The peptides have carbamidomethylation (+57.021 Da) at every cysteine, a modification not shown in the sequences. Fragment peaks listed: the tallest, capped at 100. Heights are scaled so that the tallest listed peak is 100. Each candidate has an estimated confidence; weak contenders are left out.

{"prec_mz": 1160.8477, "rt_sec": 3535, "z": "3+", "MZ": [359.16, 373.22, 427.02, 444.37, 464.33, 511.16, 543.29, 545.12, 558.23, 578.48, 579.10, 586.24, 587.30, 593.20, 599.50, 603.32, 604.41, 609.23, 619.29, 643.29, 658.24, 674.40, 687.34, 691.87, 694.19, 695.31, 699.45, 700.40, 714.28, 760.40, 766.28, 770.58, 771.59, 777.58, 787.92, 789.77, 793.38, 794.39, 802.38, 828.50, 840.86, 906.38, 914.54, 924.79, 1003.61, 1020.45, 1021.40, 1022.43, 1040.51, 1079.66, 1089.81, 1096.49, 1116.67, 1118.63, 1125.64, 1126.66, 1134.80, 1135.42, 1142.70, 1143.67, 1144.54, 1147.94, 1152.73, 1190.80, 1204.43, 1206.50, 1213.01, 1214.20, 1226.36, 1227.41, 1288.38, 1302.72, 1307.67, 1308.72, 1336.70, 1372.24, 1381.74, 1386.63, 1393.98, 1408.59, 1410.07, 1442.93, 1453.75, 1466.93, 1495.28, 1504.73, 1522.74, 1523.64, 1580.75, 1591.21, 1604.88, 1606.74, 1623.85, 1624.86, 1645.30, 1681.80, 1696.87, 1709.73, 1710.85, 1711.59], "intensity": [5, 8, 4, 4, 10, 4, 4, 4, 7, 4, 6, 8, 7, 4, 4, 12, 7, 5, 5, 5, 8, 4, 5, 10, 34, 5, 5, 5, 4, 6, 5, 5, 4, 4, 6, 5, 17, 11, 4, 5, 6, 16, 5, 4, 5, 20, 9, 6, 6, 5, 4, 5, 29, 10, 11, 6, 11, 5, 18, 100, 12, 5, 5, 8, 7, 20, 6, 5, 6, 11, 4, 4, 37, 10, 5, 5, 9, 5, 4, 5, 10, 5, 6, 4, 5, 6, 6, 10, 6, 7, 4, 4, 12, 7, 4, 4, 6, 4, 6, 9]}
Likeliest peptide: GCGLSTPHIASAQTSADMATNTTWNLVDDCER selected as M+1
Estimated probability: 0.70
Lower-ranked matches: GCGLSTPHIASAQ(deam)TSADMATNTTWNLVDDCER - 0.15
Observed mass: 3479.521 Da (M+1 peak)
Identified fragments for the first candidate:
mz,ion
464.33,y_3
694.19,y_5
695.31,y_5 M+1
770.58,b_16 2+
793.38,y_6
794.39,y_6 M+1
906.38,y_7
1020.45,y_8
1021.40,y_8 M+1
1152.73,b_12
1206.50,y_9
1307.67,y_10
1308.72,y_10 M+1
1381.74,b_14
1408.59,y_11
1504.73,y_12-H2O
1522.74,y_12
1623.85,y_13
1624.86,y_13 M+1
1711.59,y_31 2+

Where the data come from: Sample organism: Cutibacterium granulosum DSM 20700. Proteolytic enzyme: trypsin. Acquisition: CID on Orbitrap Fusion Lumos. Fragment masses are of low resolution, good to about 0.5 m/z.